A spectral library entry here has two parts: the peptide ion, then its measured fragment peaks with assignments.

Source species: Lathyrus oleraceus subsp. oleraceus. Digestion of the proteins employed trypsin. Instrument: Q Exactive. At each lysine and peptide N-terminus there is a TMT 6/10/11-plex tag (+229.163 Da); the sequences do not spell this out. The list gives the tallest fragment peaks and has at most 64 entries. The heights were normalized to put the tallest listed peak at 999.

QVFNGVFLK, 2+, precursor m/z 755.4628
110.072 34
120.081 56 imm F
155.126 11
173.150 73
175.156 13
186.153 56
188.160 22
203.113 11
222.157 12
230.170 488 whole tag
247.197 48
248.180 49
253.248 999
255.250 687
257.261 339
259.269 198
262.119 15
271.140 21 internal-NGV
319.140 18 internal-FNG
330.234 158 a1
343.135 13
343.253 12
351.312 18
357.225 12
358.228 418 b1
373.187 15
376.275 202 y1
401.181 17
418.207 24 internal-VFNG
429.302 85 a2
441.312 16
457.297 202 b2
489.359 109 y2
576.371 30 a3
604.365 88 b3
621.392 11
636.428 152 y3
669.474 11
690.413 16 a4
718.407 86 b4
735.496 17 y4
746.949 24 prec-17^2
747.441 10
758.405 14 b5-17
775.430 152 b5
792.518 80 y5
829.477 22
846.504 89 a6
857.473 19 b6-17
874.499 107 b6
906.560 44 y6
993.574 20 a7
1004.554 11
1021.569 67 b7
1053.629 76 y7
1134.649 18 b8
1152.693 35 y8
1337.774 29
1352.793 19
1354.801 98
1509.919 140 prec
Conf.: 99%

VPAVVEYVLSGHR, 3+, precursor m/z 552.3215
110.072 377 imm H
119.049 36
120.081 55
136.076 586 imm Y
158.092 64 y1-17
167.093 50 internal-GH-28
169.097 64 internal-PA
173.150 37
175.119 307 y1
185.164 63
188.160 39
195.088 67 internal-GH
201.123 55 internal-LS
223.156 31
229.118 77 internal-VE
230.170 586 whole tag
235.144 103
247.107 41
247.197 33
252.145 32
253.249 406
255.254 420
257.263 252
259.266 167
268.165 64 internal-PAV
274.130 34
278.125 39
282.120 30 internal-SGH
293.113 33 internal-EY
295.151 89 y2-17
301.244 305 a1
312.176 39 y2
329.238 782 b1
329.257 41
352.173 47 y3-17
367.209 32
369.199 99 y3
376.275 135
392.181 32 internal-VEY
426.291 65 b2
439.204 75 y4-17
447.313 123
456.231 261 y4
469.334 144 a3
496.277 44 internal-PAVVE
497.329 792 b3
529.229 66
541.320 34
543.334 182
560.397 50
568.402 193 a4
569.316 539 y5
596.397 999 b4
656.420 62
668.383 238 y6
695.466 295 b5
769.504 69
796.514 35 a6
824.507 317 b6
831.450 168 y7
942.477 44 y8-18
960.491 161 y8
1433.689 40
1635.730 44
Conf.: 99%

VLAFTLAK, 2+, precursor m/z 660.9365
110.072 68
112.087 20
120.081 158 imm F
136.076 22
158.092 37
173.149 50
175.119 105
186.153 62
188.160 49
217.133 36
229.167 20
230.170 815 whole tag
248.181 49
253.250 999
255.250 780
257.259 579
259.265 491
273.212 32
301.207 33
301.243 196 a1
305.161 22
313.243 24
328.254 29
329.238 261 b1
343.254 22
349.243 21
351.312 24
376.275 186 y1
377.238 19
386.261 26
414.328 23 a2
435.273 22
442.323 210 b2
447.313 133 y2
464.270 19
472.272 49
492.292 30
513.360 165 b3
560.395 85 y3
594.385 20
627.331 31
632.432 30
688.397 45
710.406 19
716.392 77
733.481 22 a5
743.466 34 b5-18
761.477 82 b5
808.511 38 y5
856.550 37 b6-18
874.561 33 b6
879.549 72 y6
886.496 79
906.518 25
945.597 19 b7
992.635 87 y7
1091.702 21
1162.635 30
1163.635 79
1163.743 35
1165.638 66
1165.749 52
1320.766 71
1320.868 180 prec
Conf.: 99%

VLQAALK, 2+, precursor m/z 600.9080
110.072 56
120.081 12
136.076 14
173.150 48
175.156 29
186.153 48
188.160 63
200.103 12
229.167 24
230.170 999 whole tag
242.149 41
248.181 41
253.244 895
255.259 960
257.265 893
259.264 727
271.140 13 internal-QAA
301.207 19
301.244 348 a1
313.186 44 internal-LQA
313.243 19
328.236 10
328.254 27
329.238 475 b1
331.254 11
349.230 38
351.311 47
376.275 332 y1
384.226 27 internal-LQAA
414.291 12
414.328 31 a2
437.285 10
441.313 12
442.323 243 b2
445.303 12
459.350 31
476.311 11
489.360 184 y2
542.387 59 a3
560.397 198 y3
570.381 308 b3
577.351 23
613.424 28 y4-18
631.434 230 y4
631.485 14
640.417 13
641.418 218 b4
684.462 30 a5
712.456 215 b5
742.467 61 y5-17
759.492 101 y5
825.540 78 b6
843.550 24
871.490 15
872.576 203 y6
884.556 11
971.647 32
1025.663 14
1042.684 67
1043.683 218
1045.593 13
1045.692 91
1105.329 12
1200.807 526 prec
Conf.: 99%

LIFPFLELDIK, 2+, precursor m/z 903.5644
110.071 39
115.087 22
120.081 81 imm F
136.076 59
173.150 64
175.156 18
185.092 21
186.153 51
188.160 59
197.128 23
201.123 20
217.134 119 internal-FP-28
229.167 35
230.170 999 whole tag
233.165 31 internal-IF-28
243.134 50 internal-LE
244.092 20
245.128 159 internal-FP
248.180 26
253.248 991
255.255 805
257.259 665
259.268 369
261.160 23 internal-IF
294.205 18
315.259 362 a1
342.251 37
342.270 46
343.254 931 b1
351.311 34
358.213 99 internal-IFP
359.249 27 y1-17
366.322 19
376.275 346 y1
392.197 26 internal-FPF
426.685 20
428.344 167 a2
433.296 25
444.440 21
455.356 31
456.338 664 b2
487.255 91 internal-PFLE
489.360 488 y2
493.142 19
505.282 35 internal-IFPF
550.302 21
573.342 24
575.411 84 a3
603.407 303 b3
604.384 156 y3
612.357 21
715.364 61 internal-PFLELD
717.472 144 y4
846.522 80
862.426 23
959.596 68 y6
960.613 32 b6
1203.720 93 y8
1217.068 32
1392.851 38
1450.125 34
1548.033 39
1694.725 44
1838.777 40
Conf.: 99%